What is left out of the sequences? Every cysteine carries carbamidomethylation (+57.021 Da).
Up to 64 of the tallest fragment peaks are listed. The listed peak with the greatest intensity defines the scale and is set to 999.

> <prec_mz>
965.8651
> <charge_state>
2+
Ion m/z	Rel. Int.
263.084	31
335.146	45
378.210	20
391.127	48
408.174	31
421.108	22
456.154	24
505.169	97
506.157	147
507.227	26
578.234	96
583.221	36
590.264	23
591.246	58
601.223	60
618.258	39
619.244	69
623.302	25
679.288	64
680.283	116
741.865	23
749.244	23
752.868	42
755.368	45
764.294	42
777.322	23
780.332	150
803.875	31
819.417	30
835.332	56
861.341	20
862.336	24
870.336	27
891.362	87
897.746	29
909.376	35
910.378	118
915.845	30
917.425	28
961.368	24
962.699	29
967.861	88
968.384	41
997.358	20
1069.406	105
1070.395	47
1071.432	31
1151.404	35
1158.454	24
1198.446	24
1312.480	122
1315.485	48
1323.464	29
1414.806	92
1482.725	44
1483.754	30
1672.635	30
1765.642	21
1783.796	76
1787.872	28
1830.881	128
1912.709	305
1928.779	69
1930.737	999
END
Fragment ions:
y2 335.146
y4 578.234
y5 679.288
y6 780.332
y7 909.376
y8 1069.406
y9 1198.446
y10 1312.480
y13^2 835.332
b3 391.127
b4 506.157
b5 619.244
b7 862.336
b9 1151.404
y7-H2O 891.362
b5-H2O 601.223
a5 591.246
parent 1930.737
TNEC internal 505.169
First choice: TCQ[Deamidated]DINECETTNECR
Match probability: 98%
Modified residues: deamidation on Q3
Monoisotopic mass: 1929.7139 Da
Precursor error: +0.9 ppm
Backbone bonds with an ion: 11 of 14
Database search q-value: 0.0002
Protein match: EGF-containing fibulin-like extracellular matrix protein 1 (EFEMP1, Q12805)
Neutral mass: 1929.716 Da

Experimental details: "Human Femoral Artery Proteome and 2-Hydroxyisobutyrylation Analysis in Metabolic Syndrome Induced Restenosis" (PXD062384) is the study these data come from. Source species: Homo sapiens. enzyme=trypsin. Spectrometer: timsTOF Pro. The software merged each recognised isotope cluster into one peak at charge 1.